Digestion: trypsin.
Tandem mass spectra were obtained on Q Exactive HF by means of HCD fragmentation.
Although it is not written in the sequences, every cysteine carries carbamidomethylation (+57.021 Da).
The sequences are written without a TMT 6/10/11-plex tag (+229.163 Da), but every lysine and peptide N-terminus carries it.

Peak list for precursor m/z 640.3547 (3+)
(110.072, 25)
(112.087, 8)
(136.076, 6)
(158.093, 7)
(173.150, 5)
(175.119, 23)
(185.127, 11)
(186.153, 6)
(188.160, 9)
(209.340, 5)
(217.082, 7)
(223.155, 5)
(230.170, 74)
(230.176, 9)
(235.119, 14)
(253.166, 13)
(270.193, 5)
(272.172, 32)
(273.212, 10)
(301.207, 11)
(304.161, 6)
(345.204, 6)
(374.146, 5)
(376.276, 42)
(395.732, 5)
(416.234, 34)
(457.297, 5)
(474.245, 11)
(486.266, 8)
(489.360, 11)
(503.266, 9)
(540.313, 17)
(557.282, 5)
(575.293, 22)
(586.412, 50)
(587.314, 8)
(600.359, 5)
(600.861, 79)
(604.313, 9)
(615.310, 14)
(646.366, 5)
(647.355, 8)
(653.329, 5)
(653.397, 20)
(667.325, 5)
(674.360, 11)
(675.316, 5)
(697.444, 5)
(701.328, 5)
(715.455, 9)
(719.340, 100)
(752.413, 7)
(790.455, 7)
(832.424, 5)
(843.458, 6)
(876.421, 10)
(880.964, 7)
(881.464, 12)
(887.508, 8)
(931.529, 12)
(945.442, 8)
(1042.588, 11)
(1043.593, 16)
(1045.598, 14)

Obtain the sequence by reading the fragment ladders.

Precursor (3+) at m/z 640.3547: neutral mass 1918.042 Da.

y ladder, read from the C-terminal end, beginning with water plus a proton (19.018):
y1 376.276: +357.258 = K(+229.16)
y2 489.360: +113.084 = L/I
y3 586.412: +97.052 = P
y4 715.455: +129.043 = E
y6 931.529: +216.074 = possibly D + T, or E + S (order not shown)
Gap from the last y ion to MH+: 987.52 = a gap, not read here

The b series is read from the N-terminus and starts from a proton (1.007):
b1 301.207: +300.200 = A with the terminal +229.16
b2 416.234: +115.027 = D
b3 503.266: +87.032 = S
b4 604.313: +101.047 = T
b5 719.340: +115.027 = D
b6 832.424: +113.084 = L/I

From b 832.424, y 931.529 and the neutral mass: 156.10 = R

The steps fix ADSTDLR{216.074}EPLK, where a mass stands for residues that they leave open. L is written for L/I.

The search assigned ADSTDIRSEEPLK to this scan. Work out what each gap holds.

Gap 216.074 -> SE (216.075)
Total: 1918.041 Da calculated, 1918.042 Da from the precursor.

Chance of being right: 0.99
Annotated peaks: immonium R-NH3 (112.087) | internal TD (217.082) | tag ion (230.170) | internal IR (270.193) | a1 (273.212) | b1 (301.207) | y1 (376.276) | b2 (416.234) | internal TDIR (486.266) | y2 (489.360) | b3 (503.266) | y3 (586.412) | y8^2 (600.861) | b4 (604.313) | b10^2 (667.325) | y4-H2O (697.444) | b5-H2O (701.328) | y4 (715.455) | b5 (719.340) | y11^2 (752.413) | b6 (832.424) | y6 (931.529)